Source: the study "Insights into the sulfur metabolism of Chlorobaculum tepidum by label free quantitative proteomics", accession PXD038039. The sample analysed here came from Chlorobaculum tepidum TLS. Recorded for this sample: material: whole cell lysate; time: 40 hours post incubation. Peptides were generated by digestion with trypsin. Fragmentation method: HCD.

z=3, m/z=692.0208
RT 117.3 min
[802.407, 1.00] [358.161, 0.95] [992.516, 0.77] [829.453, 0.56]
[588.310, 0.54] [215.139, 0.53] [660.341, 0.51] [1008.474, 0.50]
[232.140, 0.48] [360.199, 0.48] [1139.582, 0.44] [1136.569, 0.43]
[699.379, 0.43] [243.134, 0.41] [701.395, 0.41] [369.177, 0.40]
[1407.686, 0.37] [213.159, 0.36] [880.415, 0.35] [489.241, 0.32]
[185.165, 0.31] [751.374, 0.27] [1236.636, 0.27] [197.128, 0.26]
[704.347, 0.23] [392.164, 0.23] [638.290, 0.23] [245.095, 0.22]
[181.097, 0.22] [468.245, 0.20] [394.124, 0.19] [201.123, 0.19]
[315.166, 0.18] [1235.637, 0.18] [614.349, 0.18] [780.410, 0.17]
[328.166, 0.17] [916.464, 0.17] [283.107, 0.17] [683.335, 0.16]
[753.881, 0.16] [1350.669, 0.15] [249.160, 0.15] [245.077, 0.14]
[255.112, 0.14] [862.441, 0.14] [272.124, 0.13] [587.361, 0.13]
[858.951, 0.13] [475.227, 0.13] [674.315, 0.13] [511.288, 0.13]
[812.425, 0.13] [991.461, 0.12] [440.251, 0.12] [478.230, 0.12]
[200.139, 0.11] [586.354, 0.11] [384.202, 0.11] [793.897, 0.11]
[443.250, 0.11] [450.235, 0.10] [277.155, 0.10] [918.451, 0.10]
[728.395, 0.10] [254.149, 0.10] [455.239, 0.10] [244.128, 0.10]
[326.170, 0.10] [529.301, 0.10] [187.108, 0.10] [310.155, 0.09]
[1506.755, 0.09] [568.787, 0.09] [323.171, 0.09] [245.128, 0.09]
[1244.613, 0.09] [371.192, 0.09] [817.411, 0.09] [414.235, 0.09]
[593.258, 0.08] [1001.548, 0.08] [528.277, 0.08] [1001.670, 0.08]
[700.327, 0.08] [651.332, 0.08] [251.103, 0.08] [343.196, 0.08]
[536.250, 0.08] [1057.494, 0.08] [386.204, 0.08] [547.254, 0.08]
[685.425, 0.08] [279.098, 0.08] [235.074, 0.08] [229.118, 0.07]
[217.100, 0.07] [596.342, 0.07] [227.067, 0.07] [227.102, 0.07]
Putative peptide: LEDLPVGDVKQELYDQGR [very strong, 99%]
PTMs: none
Elemental formula: C90H144N24O32
Backbone bonds with an ion: 15 of 17
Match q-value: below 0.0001
Source protein: Coproporphyrinogen-III oxidase (hemN, Q8KFF5)
Species: Chlorobaculum tepidum
Neutral mass: 2073.041 Da
Interpreted peaks: 232.140 (y(2)+); 360.199 (y(3)+); 475.227 (y(4)+); 638.290 (y(5)+); 751.374 (y(6)+); 880.415 (y(7)+); 1008.474 (y(8)+); 1136.569 (y(9)+); 568.787 (y(9)++); 1235.637 (y(10)+); 1350.669 (y(11)+); 1407.686 (y(12)+); 704.347 (y(12)++); 1506.755 (y(13)+); 753.881 (y(13)++); 802.407 (y(14)++); 858.951 (y(15)++); 916.464 (y(16)++); 243.134 (b(2)+); 358.161 (b(3)+); 793.897 (y(14)-NH3++); 215.139 (a(2)+); 254.149 (internal-PVG); 272.124 (internal-VGD); 326.170 (internal-DLP); 343.196 (internal-DVK); 369.177 (internal-PVGD); 371.192 (internal-QEL); 386.204 (internal-KQE); 468.245 (internal-PVGDV); 596.342 (internal-PVGDVK)
Likely co-fragmented peptide: M(ox)PFYQIVAADGR, charge 2, m/z 692.34; its peaks: 245.095 (b(2)+); 392.164 (b(3)+); 489.241 (y(5)+); 588.310 (y(6)+); 701.395 (y(7)+); 829.453 (y(8)+); 992.516 (y(9)+); 1139.582 (y(10)+); 1236.636 (y(11)+)